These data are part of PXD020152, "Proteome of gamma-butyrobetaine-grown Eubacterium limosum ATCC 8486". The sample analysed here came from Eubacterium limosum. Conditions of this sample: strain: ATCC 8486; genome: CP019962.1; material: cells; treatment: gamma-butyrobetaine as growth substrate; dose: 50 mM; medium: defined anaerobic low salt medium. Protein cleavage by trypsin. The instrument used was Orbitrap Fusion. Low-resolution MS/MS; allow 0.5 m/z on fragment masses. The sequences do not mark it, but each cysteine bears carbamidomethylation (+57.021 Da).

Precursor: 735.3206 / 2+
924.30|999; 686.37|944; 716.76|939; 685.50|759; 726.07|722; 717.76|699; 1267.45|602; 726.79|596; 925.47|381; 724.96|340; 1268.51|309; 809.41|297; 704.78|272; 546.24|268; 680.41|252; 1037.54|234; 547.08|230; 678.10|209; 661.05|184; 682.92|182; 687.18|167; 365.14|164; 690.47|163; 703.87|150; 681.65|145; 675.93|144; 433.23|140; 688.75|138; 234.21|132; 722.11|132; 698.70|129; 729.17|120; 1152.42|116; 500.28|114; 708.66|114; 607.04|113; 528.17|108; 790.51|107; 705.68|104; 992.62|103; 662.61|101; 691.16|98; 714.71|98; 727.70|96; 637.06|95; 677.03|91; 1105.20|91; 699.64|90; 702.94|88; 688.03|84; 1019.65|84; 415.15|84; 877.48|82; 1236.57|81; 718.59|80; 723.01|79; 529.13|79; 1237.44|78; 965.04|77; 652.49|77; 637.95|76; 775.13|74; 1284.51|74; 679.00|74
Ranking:
  TTDDIDESDLMSK [99%]
Calculated monoisotopic mass: 1468.6239 Da | Intensity explained: 37% | Bond coverage: 9 of 12 | Measured neutral mass: 1468.627 Da | Residues whose order the peaks leave open: D9-L10, S12-K13
Fragment matches:
- y2 +SK, 234.21
- y3 +M, 365.14
- y6 +SDL, 680.41
- y7 +E, 809.41
- y8 +D, 924.30
- y9 +I, 1037.54
- y10 +D, 1152.42
- y11 +D, 1267.45
- b4, 433.23
- b5 +I, 546.24
- b6 +D, 661.05
- b8 +ES, 877.48
- b11 +DLM, 1236.57
- b4-H2O, 415.15
- b5-H2O, 528.17
- precursor-H2O²⁺, 726.07
- y8 13C, 925.47
- b11 13C, 1237.44
- y11 13C, 1268.51